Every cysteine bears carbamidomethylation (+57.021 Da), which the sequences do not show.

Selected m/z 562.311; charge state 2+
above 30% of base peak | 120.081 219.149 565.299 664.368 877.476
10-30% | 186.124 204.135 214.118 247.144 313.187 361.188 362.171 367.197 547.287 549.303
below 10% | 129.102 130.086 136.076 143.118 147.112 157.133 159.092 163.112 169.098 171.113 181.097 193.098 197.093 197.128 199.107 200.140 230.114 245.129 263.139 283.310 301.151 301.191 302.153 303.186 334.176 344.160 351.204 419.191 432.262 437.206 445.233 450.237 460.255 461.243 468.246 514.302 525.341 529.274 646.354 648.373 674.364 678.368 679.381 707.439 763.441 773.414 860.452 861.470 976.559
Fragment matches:
* 565.299 = y5+
* 120.081 = F immonium
* 219.149 = a2+
* 664.368 = y6+
* 877.476 = y8+
* 361.188 = b3+
* 362.171 = internal P[+15.9949]TF
* 214.118 = internal VN
* 186.124 = y2-H2O+
* 247.144 = b2+
* 204.135 = y2+
* 313.187 = internal VNV
* 547.287 = y5-H2O+
* 763.441 = y7+
* 129.102 = y1-H2O+
* 419.191 = internal P[+15.9949]TFG
* 461.243 = internal VP[+15.9949]TF
* 344.160 = b3-NH3+
* 147.112 = y1+
* 351.204 = y3+
* 460.255 = b4+
* 860.452 = y8-NH3+
* 773.414 = b7+
* 432.262 = a4+
* 646.354 = y6-H2O+
* 334.176 = y3-NH3+
* 976.559 = y9+
* 130.086 = y1-NH3+
Proposed peptide: FVNVVP[+15.9949]TFGK
Assignment confidence: unlikely, 35%

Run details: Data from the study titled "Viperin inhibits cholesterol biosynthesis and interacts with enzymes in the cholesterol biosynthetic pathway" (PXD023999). Biological source: Homo sapiens. Conditions of this sample: strain: HEK293T; material: cells; genotype: 3x-FLAG-viperin overexpression; treatment: anti-FLAG pull-down; extract: anti-FLAG immunoprecipitation. Digest: trypsin. Recorded with HCD fragmentation (instrument: Orbitrap Fusion).